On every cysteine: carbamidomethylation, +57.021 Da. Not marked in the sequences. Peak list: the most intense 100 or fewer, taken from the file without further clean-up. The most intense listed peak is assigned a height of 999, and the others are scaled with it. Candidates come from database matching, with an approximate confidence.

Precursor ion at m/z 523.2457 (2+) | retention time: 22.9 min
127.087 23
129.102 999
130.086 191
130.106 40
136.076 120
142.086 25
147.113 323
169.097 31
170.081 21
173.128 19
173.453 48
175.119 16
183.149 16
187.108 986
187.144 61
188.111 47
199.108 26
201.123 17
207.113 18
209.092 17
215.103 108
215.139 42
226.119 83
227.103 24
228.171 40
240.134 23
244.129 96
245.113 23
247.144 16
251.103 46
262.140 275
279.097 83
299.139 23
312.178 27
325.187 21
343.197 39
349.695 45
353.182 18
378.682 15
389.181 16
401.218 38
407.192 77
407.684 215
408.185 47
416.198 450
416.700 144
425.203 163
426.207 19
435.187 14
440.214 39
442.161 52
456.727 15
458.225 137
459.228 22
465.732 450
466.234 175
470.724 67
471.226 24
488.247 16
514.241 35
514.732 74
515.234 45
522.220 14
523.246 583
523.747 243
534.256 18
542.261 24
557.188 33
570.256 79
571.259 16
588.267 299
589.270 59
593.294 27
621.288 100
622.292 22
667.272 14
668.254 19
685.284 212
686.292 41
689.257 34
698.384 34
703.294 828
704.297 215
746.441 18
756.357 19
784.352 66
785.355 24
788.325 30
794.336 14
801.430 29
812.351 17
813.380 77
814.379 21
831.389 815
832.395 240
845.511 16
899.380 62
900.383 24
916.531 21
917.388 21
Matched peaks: 129.102 -> y1-H2O; 187.108 -> a2; 703.294 -> y5; 831.389 -> y6; 523.246 -> p²⁺; 465.732 -> y7²⁺; 416.198 -> y6²⁺; 147.113 -> y1; 588.267 -> y4; 262.140 -> y2; 523.747 -> p²⁺ M+1; 832.395 -> y6 M+1; 704.297 -> y5 M+1; 407.684 -> y6-NH3²⁺; 685.284 -> y5-H2O; 130.086 -> y1-NH3; 466.234 -> y7²⁺ M+1; 425.203 -> y3; 416.700 -> y6²⁺ M+1; 458.225 -> b4; 136.076 -> immonium Y; 215.103 -> b2; 621.288 -> b5; 244.129 -> y2-H2O; 279.097 -> DY internal; 570.256 -> y4-H2O; 407.192 -> y3-H2O; 813.380 -> y6-H2O; 514.732 -> p-NH3²⁺; 784.352 -> b6; 899.380 -> b7; 589.270 -> y4 M+1; 442.161 -> DYY internal; 408.185 -> y6-NH3²⁺ M+1; 188.111 -> a2 M+1; 251.103 -> DY-CO internal; 515.234 -> p-NH3²⁺ M+1; 686.292 -> y5-H2O M+1; 130.106 -> y1-H2O M+1; 228.171 -> VK internal; 343.197 -> b3; 440.214 -> b4-H2O; 514.241 -> p-H2O²⁺; 557.188 -> DYYD internal; 593.294 -> a5; 900.383 -> b7 M+1; 785.355 -> b6 M+1; 245.113 -> y2-NH3; 622.292 -> b5 M+1; 459.228 -> b4 M+1; 814.379 -> y6-H2O M+1; 325.187 -> b3-H2O; 756.357 -> a6; 426.207 -> y3 M+1; 571.259 -> y4-H2O M+1; 456.727 -> y7-H2O²⁺
Top hit: DVKDYYDK - very high
Intensity explained: 89% | Bonds covered: 7 of 7 | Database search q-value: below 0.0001 | Protein match: Peptidyl-prolyl cis-trans isomerase ppiD (ppiD, A0AA86AM05) | Location: 114-121 | Organism: Sulfurospirillum multivorans | Order not fixed by the main ion series: none

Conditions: Organisms in this study: Sulfurospirillum multivorans and Sulfurospirillum cavolei NBRC 109482. Cells lysed by bead mill; crude extract run briefly into SDS gel, band excised, reduced, alkylated, trypsin digested, ZipTip desalted; nano-LC C18 90 min gradient, Orbitrap Fusion DDA with HCD. Conditions of this sample: material: cells; extract: crude extract, short SDS gel cleanup. Digestion protease: trypsin. Measured on Orbitrap Fusion (HCD).